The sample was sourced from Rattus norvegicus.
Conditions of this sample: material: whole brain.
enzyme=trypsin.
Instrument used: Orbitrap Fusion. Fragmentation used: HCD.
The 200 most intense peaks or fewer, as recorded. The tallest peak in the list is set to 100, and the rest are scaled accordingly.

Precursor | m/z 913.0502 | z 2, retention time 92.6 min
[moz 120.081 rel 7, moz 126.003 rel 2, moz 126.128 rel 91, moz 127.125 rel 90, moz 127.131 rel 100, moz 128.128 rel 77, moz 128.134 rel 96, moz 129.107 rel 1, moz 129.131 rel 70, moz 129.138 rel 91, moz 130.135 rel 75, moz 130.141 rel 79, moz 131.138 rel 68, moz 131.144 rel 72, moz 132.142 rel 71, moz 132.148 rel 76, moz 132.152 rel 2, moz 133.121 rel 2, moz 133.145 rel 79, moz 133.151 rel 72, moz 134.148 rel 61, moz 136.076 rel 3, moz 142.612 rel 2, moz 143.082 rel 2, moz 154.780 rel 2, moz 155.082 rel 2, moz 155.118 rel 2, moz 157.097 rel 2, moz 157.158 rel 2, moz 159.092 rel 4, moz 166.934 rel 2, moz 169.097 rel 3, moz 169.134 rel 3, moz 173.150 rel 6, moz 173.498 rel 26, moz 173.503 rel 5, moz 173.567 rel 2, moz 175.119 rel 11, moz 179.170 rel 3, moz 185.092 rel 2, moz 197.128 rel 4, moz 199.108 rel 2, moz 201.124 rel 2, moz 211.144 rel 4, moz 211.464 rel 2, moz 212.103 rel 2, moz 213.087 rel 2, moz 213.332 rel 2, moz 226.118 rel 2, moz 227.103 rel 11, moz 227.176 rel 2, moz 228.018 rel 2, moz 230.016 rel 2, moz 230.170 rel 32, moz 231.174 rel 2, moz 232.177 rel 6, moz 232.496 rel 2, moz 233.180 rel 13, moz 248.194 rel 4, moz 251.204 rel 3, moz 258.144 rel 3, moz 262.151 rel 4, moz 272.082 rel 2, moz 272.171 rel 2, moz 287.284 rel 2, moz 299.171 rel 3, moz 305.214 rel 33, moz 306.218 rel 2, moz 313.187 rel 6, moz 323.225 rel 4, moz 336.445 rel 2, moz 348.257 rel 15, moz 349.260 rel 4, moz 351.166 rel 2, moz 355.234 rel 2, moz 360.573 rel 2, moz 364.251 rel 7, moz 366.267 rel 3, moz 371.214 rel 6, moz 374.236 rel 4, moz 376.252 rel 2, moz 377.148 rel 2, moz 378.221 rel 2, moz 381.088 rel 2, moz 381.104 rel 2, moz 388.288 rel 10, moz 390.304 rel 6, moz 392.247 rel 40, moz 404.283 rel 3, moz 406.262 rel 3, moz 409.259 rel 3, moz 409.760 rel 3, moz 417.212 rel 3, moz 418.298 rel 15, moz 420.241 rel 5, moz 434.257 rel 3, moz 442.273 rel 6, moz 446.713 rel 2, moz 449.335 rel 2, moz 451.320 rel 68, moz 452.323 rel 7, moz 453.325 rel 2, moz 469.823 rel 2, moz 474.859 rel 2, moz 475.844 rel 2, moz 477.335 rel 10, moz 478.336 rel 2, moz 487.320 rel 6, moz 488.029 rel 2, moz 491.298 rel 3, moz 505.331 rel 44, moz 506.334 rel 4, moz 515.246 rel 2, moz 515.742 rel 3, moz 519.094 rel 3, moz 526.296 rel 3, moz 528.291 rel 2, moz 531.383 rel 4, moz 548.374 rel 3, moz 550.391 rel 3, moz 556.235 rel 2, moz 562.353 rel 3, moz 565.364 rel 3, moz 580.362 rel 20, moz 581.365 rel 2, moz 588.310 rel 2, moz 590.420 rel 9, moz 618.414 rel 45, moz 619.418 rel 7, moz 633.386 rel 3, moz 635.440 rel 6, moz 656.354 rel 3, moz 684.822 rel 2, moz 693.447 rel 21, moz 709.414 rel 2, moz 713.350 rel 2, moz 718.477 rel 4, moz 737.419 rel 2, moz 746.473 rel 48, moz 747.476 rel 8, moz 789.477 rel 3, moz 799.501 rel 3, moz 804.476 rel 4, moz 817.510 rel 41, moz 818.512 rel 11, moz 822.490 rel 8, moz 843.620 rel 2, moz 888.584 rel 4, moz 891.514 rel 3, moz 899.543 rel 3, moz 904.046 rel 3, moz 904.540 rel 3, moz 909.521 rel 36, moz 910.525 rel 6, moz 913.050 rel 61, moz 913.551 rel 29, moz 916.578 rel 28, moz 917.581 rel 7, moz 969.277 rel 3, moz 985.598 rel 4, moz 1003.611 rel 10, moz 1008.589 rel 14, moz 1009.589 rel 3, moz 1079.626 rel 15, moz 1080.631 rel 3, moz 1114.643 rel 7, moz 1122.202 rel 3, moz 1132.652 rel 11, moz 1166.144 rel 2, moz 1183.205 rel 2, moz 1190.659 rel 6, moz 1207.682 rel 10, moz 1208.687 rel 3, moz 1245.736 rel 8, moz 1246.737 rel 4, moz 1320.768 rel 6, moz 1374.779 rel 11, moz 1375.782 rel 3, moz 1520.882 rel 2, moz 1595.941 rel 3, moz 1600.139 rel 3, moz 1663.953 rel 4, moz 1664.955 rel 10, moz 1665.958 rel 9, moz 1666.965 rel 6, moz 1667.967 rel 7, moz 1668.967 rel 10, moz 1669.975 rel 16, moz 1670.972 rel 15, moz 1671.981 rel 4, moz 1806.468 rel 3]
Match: (+304.21)-SLLQAVSELEK(+304.21), probability 0.99
Mods: a TMTpro tag on the N-terminus and a TMTpro tag on K11; Theoretical neutral mass: 1824.0854 Da; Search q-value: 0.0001; Order not shown by the fragments: none
Ions assigned: 126.128 [reporter ion], 127.125 [reporter ion], 127.131 [reporter ion], 128.128 [reporter ion], 128.134 [reporter ion], 129.131 [reporter ion], 129.138 [reporter ion], 130.135 [reporter ion], 130.141 [reporter ion], 131.138 [reporter ion], 131.144 [reporter ion], 132.142 [reporter ion], 132.148 [reporter ion], 132.152 [reporter ion], 133.145 [reporter ion], 133.151 [reporter ion], 134.148 [reporter ion], 227.176 [int. LL], 258.144 [int. AVS], 299.171 [int. QAV], 305.214 [whole tag], 306.218 [whole tag 13C], 313.187 [int. LQA], 355.234 [int. LLQ], 364.251 [a1], 392.247 [b1], 451.320 [y1], 452.323 [y1 13C], 453.325 [y1 13C2], 477.335 [a2], 478.336 [a2 13C], 487.320 [b2-18], 505.331 [b2], 506.334 [b2 13C], 562.353 [y2-18], 580.362 [y2], 581.365 [y2 13C], 590.420 [a3], 618.414 [b3], 619.418 [b3 13C], 693.447 [y3], 718.477 [a4], 746.473 [b4], 747.476 [b4 13C], 799.501 [b5-18], 804.476 [y4-18], 817.510 [b5], 818.512 [b5 13C], 822.490 [y4], 888.584 [a6], 891.514 [y5-18], 899.543 [b6-17], 904.046 [precursor-18^2], 904.540 [precursor-18^2 13C], 909.521 [y5], 910.525 [y5 13C], 913.050 [precursor^2], 913.551 [precursor^2 13C], 916.578 [b6], 917.581 [b6 13C], 985.598 [b7-18], 1003.611 [b7], 1008.589 [y6], 1009.589 [y6 13C], 1079.626 [y7], 1080.631 [y7 13C], 1114.643 [b8-18], 1132.652 [b8], 1190.659 [y8-17], 1207.682 [y8], 1208.687 [y8 13C], 1245.736 [b9], 1246.737 [b9 13C], 1320.768 [y9], 1374.779 [b10], 1375.782 [b10 13C]